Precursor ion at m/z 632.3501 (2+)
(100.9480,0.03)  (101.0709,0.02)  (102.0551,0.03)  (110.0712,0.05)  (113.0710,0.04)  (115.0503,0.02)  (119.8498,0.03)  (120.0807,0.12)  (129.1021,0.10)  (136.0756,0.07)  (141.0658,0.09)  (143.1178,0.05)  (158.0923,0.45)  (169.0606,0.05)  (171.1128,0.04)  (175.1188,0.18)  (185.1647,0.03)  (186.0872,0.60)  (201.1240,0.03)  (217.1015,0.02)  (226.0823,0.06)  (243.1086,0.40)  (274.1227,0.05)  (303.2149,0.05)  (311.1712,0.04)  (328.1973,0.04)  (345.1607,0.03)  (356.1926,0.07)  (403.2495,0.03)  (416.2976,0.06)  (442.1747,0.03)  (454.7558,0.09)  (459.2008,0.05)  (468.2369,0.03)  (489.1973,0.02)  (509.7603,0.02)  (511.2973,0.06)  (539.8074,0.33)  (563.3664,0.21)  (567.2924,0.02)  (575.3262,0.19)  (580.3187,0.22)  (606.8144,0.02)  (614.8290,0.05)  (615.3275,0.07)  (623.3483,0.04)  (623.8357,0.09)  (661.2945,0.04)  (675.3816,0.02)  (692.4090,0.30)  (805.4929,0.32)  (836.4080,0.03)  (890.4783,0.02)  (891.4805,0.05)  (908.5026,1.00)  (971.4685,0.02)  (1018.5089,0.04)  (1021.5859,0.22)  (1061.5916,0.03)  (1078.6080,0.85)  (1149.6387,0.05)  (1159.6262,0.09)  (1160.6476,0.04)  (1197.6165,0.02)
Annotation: 175.1188 is y1 +R, 303.2149 is y2 +K, 416.2976 is y3 +L, 563.3664 is y4 +F, 692.4090 is y5 +E, 805.4929 is y6 +L, 403.2495 is y6++, 908.5026 is y7 +C, 454.7558 is y7++, 1021.5859 is y8 +L, 511.2973 is y8++, 1078.6080 is y9 +G, 539.8074 is y9++, 1149.6387 is y10 +A, 575.3262 is y10++, 186.0872 is b2 +NA, 243.1086 is b3 +G, 356.1926 is b4 +L, 459.2008 is b5 +C, 675.3816 is y5-NH3, 891.4805 is y7-NH3, 169.0606 is b2-NH3, 226.0823 is b3-NH3, 442.1747 is b5-NH3, 158.0923 is a2, 328.1973 is a4, 623.3483 is precursor-H2O++, 623.8357 is precursor-NH3++, 143.1178 is int(GL-CO), 171.1128 is int(GL), 217.1015 is int(LC), 274.1227 is int(GLC), 345.1607 is int(AGLC), 102.0551 is Imm-E, 120.0807 is Imm-F
Leading candidate: NAGLCLEFLKR - firm
PTMs: none
Formula: C56H94N16O15S
Theoretical neutral mass: 1262.6805 Da
Intensity explained: 82%
Protein's organism: Akkermansia muciniphila
Measured neutral mass: 1262.686 Da
Residues the ladder does not order: none

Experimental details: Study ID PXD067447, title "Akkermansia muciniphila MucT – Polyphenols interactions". Derived from Akkermansia muciniphila ATCC BAA-835. Recorded for this sample: strain: MucT (ATCC BAA-835); material: cells; medium: basal medium; treatment: vehicle control; time: 21 h. The sample was digested using trypsin. These are HCD spectra acquired on Orbitrap Exploris 480.